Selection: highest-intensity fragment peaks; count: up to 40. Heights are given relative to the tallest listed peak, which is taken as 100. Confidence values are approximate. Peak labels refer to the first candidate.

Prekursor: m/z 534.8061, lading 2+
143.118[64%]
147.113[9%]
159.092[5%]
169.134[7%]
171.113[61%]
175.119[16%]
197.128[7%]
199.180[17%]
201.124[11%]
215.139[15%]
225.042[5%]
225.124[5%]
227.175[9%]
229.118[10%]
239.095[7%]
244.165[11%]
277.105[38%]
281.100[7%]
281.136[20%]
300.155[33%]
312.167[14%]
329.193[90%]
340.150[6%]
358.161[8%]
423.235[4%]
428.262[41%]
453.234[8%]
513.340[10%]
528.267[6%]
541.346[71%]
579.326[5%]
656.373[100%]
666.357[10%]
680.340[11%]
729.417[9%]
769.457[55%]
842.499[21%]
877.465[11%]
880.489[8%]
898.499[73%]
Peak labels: a2 = 143.12, int VP-CO = 169.13, b2 = 171.11, y1 = 175.12, int VP = 197.13, int VE-CO = 201.12, int VE = 229.12, b3 = 300.16, y3-NH3 = 312.17, y3 = 329.19, int ELD-H2O = 340.15, int ELD = 358.16, y4 = 428.26, b5 = 528.27, y5 = 541.35, y6 = 656.37, y7 = 769.46, y8-H2O = 880.49, y8 = 898.50
Hits:
1. AVELDLVPGR (secure)
Molecular formula: C47H81N13O15; Error: +0.1 ppm; Backbone bonds with an ion: 7 of 9; Observed mass: 1067.598 Da

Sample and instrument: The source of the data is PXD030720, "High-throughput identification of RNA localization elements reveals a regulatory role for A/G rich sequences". Source species: Mus musculus. The sample: material: RNA pull-down eluate from differentiated neuronal cell lysate; extract: desthiobiotinylated RNA affinity purification. Cleavage enzyme: trypsin. Recorded on Q Exactive HF. Where isotope peaks gave a fragment's charge, it was converted to its singly charged m/z.